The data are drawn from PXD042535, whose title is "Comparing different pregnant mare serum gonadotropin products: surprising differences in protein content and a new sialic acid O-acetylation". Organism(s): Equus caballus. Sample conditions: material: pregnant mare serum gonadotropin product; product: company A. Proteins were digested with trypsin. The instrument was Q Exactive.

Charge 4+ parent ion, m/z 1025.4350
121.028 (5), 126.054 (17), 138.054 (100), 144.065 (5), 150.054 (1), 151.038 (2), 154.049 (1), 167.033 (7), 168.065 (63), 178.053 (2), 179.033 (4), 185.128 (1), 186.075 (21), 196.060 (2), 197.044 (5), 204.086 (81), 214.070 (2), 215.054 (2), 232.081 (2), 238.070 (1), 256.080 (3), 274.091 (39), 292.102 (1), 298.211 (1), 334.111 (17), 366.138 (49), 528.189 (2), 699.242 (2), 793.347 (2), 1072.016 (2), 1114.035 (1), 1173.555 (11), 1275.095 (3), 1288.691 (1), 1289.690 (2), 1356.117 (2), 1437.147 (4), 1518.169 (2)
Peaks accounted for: none
Best match: no peptide assigned